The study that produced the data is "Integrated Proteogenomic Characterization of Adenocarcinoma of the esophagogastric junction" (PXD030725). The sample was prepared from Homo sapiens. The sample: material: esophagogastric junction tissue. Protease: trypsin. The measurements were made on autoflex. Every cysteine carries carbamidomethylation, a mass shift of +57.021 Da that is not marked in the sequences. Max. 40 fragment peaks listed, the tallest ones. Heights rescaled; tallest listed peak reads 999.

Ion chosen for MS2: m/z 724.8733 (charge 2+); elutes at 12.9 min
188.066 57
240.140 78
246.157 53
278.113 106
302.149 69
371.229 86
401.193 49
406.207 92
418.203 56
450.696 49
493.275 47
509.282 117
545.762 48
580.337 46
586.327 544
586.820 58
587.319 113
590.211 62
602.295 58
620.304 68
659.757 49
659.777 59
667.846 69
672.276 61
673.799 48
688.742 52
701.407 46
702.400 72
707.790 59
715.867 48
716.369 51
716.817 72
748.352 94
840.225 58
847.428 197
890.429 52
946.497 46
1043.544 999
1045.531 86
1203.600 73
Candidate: NYKPVVQTTGN[Deamidated]AR
Confidence in the match: confident, 98%
PTMs: deamidation on N11; Elemental formula: C62H101N19O21; Monoisotopic mass: 1447.7419 Da; Explained intensity: 63%; Bonds covered: 9 of 12; Organism: Homo sapiens; Precursor neutral mass: 1447.732 Da; Order taken from the database: G10-N11, A12-R13
Identified fragments:
y_2: 246.157
y_4: 418.203
y_6: 620.304
y_7: 748.352
y_8: 847.428
y_9: 946.497
y_10: 1043.544
y_11^2: 586.327
y_12^2: 667.846
b_2: 278.113
b_3: 406.207
b_6: 701.407
b_11: 1203.600
b_11^2: 602.295
parent-18^2: 715.867
parent-17^2: 716.369